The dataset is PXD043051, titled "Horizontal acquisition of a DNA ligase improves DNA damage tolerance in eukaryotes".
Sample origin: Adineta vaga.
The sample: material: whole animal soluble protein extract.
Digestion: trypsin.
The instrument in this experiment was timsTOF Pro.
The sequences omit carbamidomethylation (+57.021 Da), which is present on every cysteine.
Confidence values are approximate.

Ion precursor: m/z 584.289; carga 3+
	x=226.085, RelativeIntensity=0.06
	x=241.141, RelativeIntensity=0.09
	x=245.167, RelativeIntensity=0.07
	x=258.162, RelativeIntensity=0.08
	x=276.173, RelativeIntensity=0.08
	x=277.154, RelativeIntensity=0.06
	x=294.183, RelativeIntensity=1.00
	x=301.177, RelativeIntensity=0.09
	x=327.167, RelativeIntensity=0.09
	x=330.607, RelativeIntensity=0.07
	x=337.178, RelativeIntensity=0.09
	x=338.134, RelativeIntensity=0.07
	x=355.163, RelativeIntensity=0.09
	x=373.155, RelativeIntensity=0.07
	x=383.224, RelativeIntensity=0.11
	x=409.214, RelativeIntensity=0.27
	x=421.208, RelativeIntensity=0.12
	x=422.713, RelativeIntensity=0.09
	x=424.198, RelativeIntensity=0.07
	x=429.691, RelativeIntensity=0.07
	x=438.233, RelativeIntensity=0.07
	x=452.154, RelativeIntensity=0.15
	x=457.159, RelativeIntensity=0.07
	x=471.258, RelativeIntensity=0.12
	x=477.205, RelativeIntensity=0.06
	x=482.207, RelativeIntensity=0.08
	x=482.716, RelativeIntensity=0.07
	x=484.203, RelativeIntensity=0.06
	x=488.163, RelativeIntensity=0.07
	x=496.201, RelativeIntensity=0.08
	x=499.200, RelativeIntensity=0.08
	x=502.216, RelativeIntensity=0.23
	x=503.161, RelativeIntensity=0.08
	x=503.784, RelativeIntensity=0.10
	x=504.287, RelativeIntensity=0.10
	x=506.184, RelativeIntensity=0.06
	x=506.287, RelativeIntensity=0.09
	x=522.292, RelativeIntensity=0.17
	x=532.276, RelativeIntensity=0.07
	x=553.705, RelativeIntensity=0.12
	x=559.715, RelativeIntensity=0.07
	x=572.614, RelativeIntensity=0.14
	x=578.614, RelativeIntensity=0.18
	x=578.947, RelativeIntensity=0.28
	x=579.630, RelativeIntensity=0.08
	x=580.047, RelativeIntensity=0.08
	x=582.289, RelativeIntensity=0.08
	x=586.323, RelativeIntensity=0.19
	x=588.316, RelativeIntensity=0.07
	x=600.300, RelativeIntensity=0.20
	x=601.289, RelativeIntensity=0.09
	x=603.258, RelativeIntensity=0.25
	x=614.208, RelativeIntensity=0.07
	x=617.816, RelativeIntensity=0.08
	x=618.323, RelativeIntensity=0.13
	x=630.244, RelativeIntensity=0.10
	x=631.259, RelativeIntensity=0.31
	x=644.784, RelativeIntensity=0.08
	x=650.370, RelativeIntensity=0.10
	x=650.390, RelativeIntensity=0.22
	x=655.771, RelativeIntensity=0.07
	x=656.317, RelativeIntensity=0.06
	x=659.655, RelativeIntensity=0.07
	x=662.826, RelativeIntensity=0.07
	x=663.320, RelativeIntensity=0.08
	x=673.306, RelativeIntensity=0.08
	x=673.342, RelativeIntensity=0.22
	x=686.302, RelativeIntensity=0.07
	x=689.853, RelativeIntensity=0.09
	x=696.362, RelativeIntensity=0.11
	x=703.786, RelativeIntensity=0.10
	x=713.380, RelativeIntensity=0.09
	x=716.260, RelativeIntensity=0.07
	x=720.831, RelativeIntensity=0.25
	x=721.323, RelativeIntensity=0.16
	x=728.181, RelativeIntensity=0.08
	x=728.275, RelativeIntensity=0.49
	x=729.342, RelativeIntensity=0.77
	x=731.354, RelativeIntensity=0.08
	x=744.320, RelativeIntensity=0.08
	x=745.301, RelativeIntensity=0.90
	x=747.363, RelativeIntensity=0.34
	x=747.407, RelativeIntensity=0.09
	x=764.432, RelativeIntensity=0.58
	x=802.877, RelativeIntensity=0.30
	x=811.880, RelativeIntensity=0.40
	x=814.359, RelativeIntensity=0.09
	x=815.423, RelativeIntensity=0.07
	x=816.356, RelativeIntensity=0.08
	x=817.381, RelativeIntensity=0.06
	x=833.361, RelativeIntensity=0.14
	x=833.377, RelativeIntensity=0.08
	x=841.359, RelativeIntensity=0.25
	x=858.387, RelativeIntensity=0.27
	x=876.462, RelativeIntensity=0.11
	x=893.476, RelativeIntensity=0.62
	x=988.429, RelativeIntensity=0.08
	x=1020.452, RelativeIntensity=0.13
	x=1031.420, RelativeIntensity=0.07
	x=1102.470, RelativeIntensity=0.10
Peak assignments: 294.183 y2 +FK | 409.214 y3 +D | 522.292 y4 +I | 650.390 y5 +K | 764.432 y6 +N | 893.476 y7 +E | 503.784 y8++ +L | 689.853 y11++ +EEN | 747.363 y12++ +D | 811.880 y13++ +E | 502.216 b4 | 631.259 b5 +E | 745.301 b6 +N | 373.155 b6++ | 858.387 b7 +L | 729.342 b12++ | 802.877 b13++ +F | 276.173 y2-H2O | 277.154 y2-NH3 | 504.287 y4-H2O | 747.407 y6-NH3 | 438.233 y7-H2O++ | 355.163 b3-H2O | 484.203 b4-H2O | 728.275 b6-NH3 | 841.359 b7-NH3 | 662.826 b11-H2O++ | 663.320 b11-NH3++ | 720.831 b12-NH3++ | 578.614 p-NH3+++ | 471.258 NKID internal | 488.163 DEEN internal | 503.161 EDEE internal | 578.947 p-NH3+++ 13C
Suggested sequence: KEDEENLENKIDFK
Conf.: secure
Explained intensity: 59% | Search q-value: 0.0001 | Order not shown by the fragments: none